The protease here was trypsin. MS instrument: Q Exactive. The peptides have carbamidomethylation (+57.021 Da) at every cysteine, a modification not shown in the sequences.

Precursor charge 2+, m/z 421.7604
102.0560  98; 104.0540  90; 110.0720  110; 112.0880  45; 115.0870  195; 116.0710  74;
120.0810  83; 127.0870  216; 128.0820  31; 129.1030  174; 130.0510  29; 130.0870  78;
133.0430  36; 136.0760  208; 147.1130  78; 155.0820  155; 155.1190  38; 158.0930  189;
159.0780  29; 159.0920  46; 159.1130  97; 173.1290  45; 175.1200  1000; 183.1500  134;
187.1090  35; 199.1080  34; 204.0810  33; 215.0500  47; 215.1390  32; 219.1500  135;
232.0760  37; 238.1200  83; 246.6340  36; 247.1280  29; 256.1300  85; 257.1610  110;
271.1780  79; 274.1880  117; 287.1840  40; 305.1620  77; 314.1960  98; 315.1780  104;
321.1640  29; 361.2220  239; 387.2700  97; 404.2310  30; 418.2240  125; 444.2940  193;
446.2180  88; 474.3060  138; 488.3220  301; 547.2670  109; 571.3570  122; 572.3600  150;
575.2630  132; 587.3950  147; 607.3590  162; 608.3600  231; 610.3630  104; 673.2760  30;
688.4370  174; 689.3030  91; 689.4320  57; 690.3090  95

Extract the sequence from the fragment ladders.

The precursor at m/z 421.7604 with charge 2+ has a neutral mass of 841.506 Da.

y series read C-terminus first; origin at water plus a proton (19.018):
y1 175.1200: +156.1022 = R
y2 274.1880: +99.0680 = V
y3 387.2700: +113.0820 = L/I
y4 488.3220: +101.0520 = T
y5 587.3950: +99.0730 = V
y6 688.4370: +101.0420 = T
Final y -> MH+: 154.08 = a gap that fits G + P (order open)

b ions read from the N-terminal end; the starting point is a proton (1.007):
b2 155.0820: +154.0747 = a gap that fits G + P (order open)
b3 256.1300: +101.0480 = T

Combined: {154.0747}TVTLVR. These steps give only the mass of each gap. L is written for L/I.

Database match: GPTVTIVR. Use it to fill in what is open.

154.0747 = GP (calculated 154.074)
Calculated mass 841.502 Da; observed 841.506 Da.

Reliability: secure, 99%
Ion assignments:
y1+: 175.12
y4+: 488.32
a2+: 127.09
y1-NH3+: 158.09
y6+: 688.44
b2+: 155.08
y5+: 587.40
y2+: 274.19
y2-NH3+: 257.16
y3+: 387.27
b3+: 256.13
b3-H2O+: 238.12
immonium R-NH3: 112.09